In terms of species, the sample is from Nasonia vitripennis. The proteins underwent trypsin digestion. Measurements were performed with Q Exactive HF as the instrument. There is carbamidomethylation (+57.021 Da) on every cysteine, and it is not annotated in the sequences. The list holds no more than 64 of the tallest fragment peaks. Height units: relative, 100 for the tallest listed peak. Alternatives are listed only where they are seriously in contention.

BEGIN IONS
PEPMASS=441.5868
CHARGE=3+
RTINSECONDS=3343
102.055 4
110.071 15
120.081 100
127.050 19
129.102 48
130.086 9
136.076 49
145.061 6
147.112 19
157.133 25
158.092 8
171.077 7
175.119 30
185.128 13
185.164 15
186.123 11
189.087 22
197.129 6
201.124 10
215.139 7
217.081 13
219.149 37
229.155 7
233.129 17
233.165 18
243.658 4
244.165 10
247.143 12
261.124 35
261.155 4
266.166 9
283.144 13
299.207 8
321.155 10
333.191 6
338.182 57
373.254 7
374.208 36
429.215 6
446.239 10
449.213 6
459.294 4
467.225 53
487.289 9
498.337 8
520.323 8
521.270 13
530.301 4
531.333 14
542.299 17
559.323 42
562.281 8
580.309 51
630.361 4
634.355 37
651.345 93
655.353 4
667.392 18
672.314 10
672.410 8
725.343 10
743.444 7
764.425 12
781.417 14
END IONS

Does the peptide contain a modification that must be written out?
No, none to report.

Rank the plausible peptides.
#1 GKPYLIALEYR: 0.98

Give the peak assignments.
| m/z | ion |
|---|---|
| 102.055 | Imm-E |
| 136.076 | Imm-Y |
| 157.133 | internal IA-CO |
| 158.092 | y1-NH3+ |
| 175.119 | y1+ |
| 185.128 | internal IA |
| 186.123 | b2+ |
| 233.129 | internal PY-CO |
| 261.124 | internal PY |
| 321.155 | y2-NH3+ |
| 338.182 | y2+ |
| 374.208 | y6-NH3++ |
| 429.215 | b4-NH3+ |
| 446.239 | b4+ |
| 449.213 | y3-H2O+ |
| 467.225 | y3+ |
| 487.289 | internal PYLI |
| 542.299 | b5-NH3+ |
| 559.323 | b5+ |
| 580.309 | y4+ |
| 651.345 | y5+ |
| 672.410 | b6+ |
| 743.444 | b7+ |
| 764.425 | y6+ |

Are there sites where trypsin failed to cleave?
No.